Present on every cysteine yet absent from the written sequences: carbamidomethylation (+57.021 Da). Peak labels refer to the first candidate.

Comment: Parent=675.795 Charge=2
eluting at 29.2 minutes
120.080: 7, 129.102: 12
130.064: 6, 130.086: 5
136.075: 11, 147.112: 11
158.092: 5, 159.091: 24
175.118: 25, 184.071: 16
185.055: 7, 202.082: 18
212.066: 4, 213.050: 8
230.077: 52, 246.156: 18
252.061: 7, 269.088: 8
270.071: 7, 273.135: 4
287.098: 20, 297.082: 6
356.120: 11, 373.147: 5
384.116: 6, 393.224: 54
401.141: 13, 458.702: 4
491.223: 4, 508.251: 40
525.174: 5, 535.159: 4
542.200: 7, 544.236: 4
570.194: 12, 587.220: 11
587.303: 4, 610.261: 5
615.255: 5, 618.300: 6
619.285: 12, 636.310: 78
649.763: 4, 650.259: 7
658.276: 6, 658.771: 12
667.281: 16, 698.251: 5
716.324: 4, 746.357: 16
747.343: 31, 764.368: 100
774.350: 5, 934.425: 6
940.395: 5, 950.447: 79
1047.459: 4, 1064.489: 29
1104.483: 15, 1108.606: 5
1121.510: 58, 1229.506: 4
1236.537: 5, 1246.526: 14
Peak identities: 120.080 (imm. F) | 158.092 (y1-NH3) | 159.091 (imm. W) | 175.118 (y1) | 202.082 (a2) | 212.066 (b2-H2O) | 213.050 (b2-NH3) | 230.077 (b2) | 246.156 (y2) | 269.088 (b3-H2O) | 270.071 (b3-NH3) | 287.098 (b3) | 373.147 (a4) | 384.116 (b4-NH3) | 393.224 (y3) | 401.141 (b4) | 491.223 (y4-NH3) | 508.251 (y4) | 570.194 (b5-NH3) | 587.220 (b5) | 610.261 (y10-NH3 2+) | 618.300 (y5-H2O) | 619.285 (y5-NH3) | 636.310 (y5) | 667.281 (precursor-NH3 2+) | 698.251 (b6-NH3) | 746.357 (y6-H2O) | 747.343 (y6-NH3) | 764.368 (y6) | 950.447 (y7) | 1047.459 (y8-NH3) | 1064.489 (y8) | 1104.483 (y9-NH3) | 1121.510 (y9) | 1236.537 (y10)
Proposed peptide: NDGNWQQDFAR
Assignment confidence: confident
PTMs: none
Calculated mass: 1349.5749 Da
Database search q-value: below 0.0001
Source protein: RagB/SusD domain protein (Fjoh_1212, A5FKM3)
Taxon: Flavobacterium johnsoniae
Neutral mass: 1349.575 Da

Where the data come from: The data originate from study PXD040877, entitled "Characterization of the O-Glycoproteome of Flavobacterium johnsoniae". The sample was prepared from Flavobacterium johnsoniae UW101. Sample conditions: strain: UW101; extract: SDS-PAGE gel bands, trypsin digest. Protease used: trypsin. These spectra were measured on Orbitrap Fusion Lumos.